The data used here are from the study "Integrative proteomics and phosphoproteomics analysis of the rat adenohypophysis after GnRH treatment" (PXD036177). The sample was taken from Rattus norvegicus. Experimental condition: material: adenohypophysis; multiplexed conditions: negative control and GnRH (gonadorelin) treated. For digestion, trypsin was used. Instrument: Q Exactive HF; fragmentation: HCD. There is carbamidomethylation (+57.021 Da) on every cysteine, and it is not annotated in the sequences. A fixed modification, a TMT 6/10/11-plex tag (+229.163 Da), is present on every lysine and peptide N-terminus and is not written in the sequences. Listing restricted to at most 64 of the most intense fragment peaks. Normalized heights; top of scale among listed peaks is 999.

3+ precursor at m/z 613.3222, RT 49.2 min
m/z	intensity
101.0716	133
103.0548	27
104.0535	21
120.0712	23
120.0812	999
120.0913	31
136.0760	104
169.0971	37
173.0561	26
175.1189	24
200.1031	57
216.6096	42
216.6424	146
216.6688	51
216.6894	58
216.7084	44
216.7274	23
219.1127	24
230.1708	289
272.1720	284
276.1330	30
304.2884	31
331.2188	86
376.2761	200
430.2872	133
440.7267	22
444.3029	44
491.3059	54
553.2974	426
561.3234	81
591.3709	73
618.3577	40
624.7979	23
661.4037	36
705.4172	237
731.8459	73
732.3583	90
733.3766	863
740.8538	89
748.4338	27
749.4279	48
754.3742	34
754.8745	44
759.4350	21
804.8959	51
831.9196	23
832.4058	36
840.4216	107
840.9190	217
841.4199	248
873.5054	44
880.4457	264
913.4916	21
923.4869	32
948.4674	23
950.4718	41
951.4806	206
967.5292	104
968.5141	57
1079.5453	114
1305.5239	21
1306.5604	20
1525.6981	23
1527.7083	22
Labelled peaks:
120.0812  imm F
733.3766  b5
553.2974  y7²⁺
230.1708  tag ion
880.4457  b6
951.4806  b7
376.2761  y1
430.2872  b2
101.0716  imm Q
1079.5453  b8
331.2188  b1
561.3234  b3
200.1031  internal AQ
754.8745  y11²⁺ M+1
754.3742  y11²⁺
923.4869  a7
276.1330  internal QF
173.0561  internal GD
219.1127  internal FA
104.0535  imm M
Sequence: TVMGDFAQFVDK + a sodium ion in place of a proton (+21.982 Da) (site open)
Chance of being right: 90%
From protein: Albumin (Alb, P02770) | Species: Rattus norvegicus | Precursor neutral mass: 1836.945 Da